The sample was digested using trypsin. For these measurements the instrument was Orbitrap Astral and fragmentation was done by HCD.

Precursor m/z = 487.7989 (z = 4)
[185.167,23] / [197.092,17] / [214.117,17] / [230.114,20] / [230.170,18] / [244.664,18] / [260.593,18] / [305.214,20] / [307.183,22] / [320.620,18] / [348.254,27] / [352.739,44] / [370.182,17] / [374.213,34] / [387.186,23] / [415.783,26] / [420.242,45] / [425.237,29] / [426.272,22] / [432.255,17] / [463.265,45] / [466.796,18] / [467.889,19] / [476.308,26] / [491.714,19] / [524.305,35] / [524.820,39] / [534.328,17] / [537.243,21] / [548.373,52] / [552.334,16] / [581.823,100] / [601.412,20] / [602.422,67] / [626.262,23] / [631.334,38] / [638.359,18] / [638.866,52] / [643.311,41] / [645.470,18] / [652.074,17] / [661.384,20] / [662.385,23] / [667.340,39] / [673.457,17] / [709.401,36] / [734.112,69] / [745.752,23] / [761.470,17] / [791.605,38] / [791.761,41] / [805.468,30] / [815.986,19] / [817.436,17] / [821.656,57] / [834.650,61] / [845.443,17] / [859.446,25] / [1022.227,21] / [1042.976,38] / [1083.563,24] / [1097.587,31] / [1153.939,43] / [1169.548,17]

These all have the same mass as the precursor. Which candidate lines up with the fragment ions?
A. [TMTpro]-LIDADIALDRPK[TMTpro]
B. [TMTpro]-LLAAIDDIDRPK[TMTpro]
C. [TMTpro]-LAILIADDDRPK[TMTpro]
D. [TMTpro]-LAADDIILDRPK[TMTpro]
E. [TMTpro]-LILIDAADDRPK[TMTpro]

[TMTpro]-LLAAIDDIDRPK[TMTpro], candidate B. Matched b and y ions: 4 for A, 9 for B, 3 for C, 3 for D and 3 for E.

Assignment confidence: confident, 99%
Annotated peaks:
305.214,intact tag
352.739,y(3)++
466.796,y(5)++
524.305,y(6)++
548.373,y(2)
581.823,y(7)++
602.422,b(3)
638.359,y(8)++
673.457,b(4)
709.401,y(10)++